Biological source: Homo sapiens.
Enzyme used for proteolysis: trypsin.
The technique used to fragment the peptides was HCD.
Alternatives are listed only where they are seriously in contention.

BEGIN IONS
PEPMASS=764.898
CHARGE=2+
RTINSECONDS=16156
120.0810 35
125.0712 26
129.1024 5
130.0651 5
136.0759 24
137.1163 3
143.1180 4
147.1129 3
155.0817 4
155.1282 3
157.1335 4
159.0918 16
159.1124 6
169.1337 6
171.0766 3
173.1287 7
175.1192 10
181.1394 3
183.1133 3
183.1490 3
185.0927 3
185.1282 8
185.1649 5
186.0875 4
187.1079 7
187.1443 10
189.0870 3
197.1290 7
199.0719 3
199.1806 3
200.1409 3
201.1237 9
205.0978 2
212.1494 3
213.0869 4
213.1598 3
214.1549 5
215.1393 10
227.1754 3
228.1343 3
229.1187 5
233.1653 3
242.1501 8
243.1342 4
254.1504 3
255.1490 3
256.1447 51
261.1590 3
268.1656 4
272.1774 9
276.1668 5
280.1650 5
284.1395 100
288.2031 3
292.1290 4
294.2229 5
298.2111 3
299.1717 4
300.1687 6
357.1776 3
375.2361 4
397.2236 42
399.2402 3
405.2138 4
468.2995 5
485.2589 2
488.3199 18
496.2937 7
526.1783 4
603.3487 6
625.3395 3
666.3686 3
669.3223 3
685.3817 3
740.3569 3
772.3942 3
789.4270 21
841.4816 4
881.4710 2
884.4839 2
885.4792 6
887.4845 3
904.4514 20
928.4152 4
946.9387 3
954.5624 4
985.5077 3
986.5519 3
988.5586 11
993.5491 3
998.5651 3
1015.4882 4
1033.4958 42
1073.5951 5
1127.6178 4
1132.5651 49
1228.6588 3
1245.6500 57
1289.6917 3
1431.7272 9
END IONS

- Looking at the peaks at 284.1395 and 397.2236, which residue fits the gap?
  The observed gap, 113.0841, agrees with the residue mass of leucine or isoleucine (L/I), 113.0841.

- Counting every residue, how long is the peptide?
  It contains 12 residues.

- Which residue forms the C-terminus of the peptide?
  Arginine, symbol R.

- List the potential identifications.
  PWLVEDWDLVTR (99%)

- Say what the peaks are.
  159.0918: imm(W), 173.1287: VT-CO internal, 175.1192: y_1, 183.1133: VT-H2O internal, 185.1649: LV-CO internal, 201.1237: VT internal, 213.1598: LV internal, 229.1187: VE internal, 256.1447: a_2, 272.1774: WL-CO internal, 276.1668: y_2, 284.1395: b_2, 300.1687: WL internal, 375.2361: y_3, 397.2236: b_3, 399.2402: WLV internal, 468.2995: a_4, 488.3199: y_4, 496.2937: b_4, 603.3487: y_5, 625.3395: b_5, 740.3569: b_6, 772.3942: y_6-NH3, 789.4270: y_6, 904.4514: y_7, 1015.4882: y_8-H2O, 1033.4958: y_8, 1132.5651: y_9, 1245.6500: y_10, 1431.7272: y_11